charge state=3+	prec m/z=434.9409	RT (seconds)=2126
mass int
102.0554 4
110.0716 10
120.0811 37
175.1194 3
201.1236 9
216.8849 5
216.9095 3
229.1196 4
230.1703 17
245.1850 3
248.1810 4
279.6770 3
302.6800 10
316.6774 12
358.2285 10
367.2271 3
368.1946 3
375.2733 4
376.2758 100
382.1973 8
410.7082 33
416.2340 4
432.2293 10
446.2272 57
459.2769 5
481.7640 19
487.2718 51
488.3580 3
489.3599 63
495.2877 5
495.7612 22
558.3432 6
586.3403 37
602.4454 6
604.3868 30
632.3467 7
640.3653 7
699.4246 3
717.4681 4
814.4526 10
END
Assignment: [TMT6plex]-QEVIDIK[TMT6plex], 0.99
Molecular formula: C53[13C]8H105N11[15N]2O17 | Theoretical neutral mass: 1301.7960 Da | Intensity explained: 56% | From protein: Endoplasmic reticulum aminopeptidase 1 (Erap1, Q9JJ22) | Protein positions: 501-507 | Organism: Rattus norvegicus
Fragment ions:
  376.2758 y(1)
  489.3599 y(2)
  245.1850 y(2)++
  604.3868 y(3)
  717.4681 y(4)
  358.2285 b(1)
  487.2718 b(2)
  586.3403 b(3)
  699.4246 b(4)
  814.4526 b(5)
  459.2769 a(2)
  558.3432 a(3)
  201.1236 int EV-CO
  229.1196 int EV
  102.0554 immonium E
  230.1703 intact tag

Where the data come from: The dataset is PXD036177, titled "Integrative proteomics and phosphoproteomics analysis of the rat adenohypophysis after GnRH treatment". Species sampled: Rattus norvegicus. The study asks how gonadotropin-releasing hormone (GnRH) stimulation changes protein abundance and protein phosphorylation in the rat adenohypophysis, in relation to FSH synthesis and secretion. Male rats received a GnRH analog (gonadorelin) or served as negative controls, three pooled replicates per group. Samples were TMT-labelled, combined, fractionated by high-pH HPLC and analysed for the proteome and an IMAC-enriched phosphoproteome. Recorded for this sample: material: adenohypophysis; multiplexed conditions: negative control and GnRH (gonadorelin) treated. enzyme=trypsin. Tandem mass spectra were obtained on Q Exactive HF by means of HCD fragmentation.